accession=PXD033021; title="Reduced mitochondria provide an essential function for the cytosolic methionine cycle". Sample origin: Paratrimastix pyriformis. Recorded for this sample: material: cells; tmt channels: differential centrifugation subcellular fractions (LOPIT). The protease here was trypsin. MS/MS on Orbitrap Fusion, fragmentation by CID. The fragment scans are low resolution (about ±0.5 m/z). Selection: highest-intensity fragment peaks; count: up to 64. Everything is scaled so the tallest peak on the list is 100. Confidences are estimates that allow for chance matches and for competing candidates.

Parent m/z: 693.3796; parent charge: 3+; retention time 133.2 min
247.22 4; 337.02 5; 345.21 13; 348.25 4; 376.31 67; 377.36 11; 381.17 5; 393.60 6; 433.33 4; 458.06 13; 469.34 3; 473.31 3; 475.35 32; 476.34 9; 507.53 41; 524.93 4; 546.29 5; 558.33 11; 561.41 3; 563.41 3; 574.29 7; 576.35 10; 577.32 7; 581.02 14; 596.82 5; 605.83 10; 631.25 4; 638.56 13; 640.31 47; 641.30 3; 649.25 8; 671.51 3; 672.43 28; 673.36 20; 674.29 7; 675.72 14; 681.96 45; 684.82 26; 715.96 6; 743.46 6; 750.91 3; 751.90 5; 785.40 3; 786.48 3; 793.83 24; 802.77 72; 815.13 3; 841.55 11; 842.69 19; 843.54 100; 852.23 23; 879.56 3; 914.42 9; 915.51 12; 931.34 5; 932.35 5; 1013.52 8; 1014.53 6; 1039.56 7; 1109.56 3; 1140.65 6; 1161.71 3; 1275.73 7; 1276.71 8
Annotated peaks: 345.21 is b1 | 376.31 is y1 | 377.36 is y1 isotope | 475.35 is y2 | 476.34 is y2 isotope | 507.53 is b7²⁺ | 558.33 is y3-H2O | 576.35 is y3 | 581.02 is b8²⁺ | 638.56 is b9²⁺ | 640.31 is y9²⁺ | 672.43 is y4-H2O | 751.90 is b11²⁺ | 786.48 is y5-NH3 | 802.77 is b12²⁺ | 852.23 is b13²⁺ | 914.42 is b6 | 1013.52 is b7 | 1014.53 is b7 isotope | 1275.73 is b9
Rank 1: (tmt)-DPPPYDVFDLNTVK(tmt) - secure, 99%
Precursor mass error: +1.5 ppm
Bond coverage: 9 of 13
Protein match: TOG domain-containing protein (PAPYR_4456, A0ABQ8UMK6)
Location: 14-27
Organism: Paratrimastix pyriformis
Observed mass: 2077.117 Da
Residues the ladder does not order: P2-Y5, L10-N11